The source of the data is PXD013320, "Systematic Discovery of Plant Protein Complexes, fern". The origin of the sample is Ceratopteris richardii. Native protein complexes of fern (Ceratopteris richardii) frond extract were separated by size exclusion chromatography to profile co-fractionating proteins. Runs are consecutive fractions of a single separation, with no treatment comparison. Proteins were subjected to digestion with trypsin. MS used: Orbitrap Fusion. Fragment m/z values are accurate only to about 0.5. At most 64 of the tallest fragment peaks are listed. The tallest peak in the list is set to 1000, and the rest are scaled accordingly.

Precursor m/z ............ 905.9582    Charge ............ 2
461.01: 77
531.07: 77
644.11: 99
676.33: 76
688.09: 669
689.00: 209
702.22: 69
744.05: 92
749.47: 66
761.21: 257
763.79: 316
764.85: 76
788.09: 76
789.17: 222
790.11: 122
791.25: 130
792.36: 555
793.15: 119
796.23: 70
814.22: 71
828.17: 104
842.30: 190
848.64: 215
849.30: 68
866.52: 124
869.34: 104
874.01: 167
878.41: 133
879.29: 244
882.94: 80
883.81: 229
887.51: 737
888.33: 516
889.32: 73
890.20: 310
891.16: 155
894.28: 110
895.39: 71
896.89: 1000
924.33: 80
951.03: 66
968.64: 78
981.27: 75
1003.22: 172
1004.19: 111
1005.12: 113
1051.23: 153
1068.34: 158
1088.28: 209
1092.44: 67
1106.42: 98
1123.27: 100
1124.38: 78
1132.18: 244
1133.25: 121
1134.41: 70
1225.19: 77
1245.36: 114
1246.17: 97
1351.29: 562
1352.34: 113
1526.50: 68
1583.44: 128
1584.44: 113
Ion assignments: y6 = 688.09 | y7 = 789.17 | y8 = 890.20 | y9 = 1003.22 | y10 = 1132.18 | y11 = 1245.36 | y14 = 1526.50 | y14 2+ = 763.79 | y15 = 1583.44 | y15 2+ = 792.36 | b11 = 1123.27 | b5-H2O = 461.01 | b8-NH3 = 791.25 | b11-NH3 = 1106.42 | precursor-H2O 2+ = 896.89 | y6 isotope = 689.00 | y7 isotope = 790.11 | y8 isotope = 891.16 | y9 isotope = 1004.19 | b11 isotope = 1124.38 | y10 isotope = 1133.25 | y11 isotope = 1246.17 | y15 isotope = 1584.44
Sequence: QVGPPSLEITTPEEGEK
Probability: 99%
Modified residues: none; Formula: C78H127N19O30; Monoisotopic mass: 1809.8996 Da; Precursor mass error: +1.2 ppm; Bond coverage: 8 of 16; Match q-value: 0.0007; Protein: Protein disulfide-isomerase (KP509_01G011100, A0A8T2VI33); Protein positions: 141-157; Species: Ceratopteris richardii; Precursor neutral mass: 1809.902 Da; Order not shown by the fragments: Q1-V2, P4-S6, P12-K17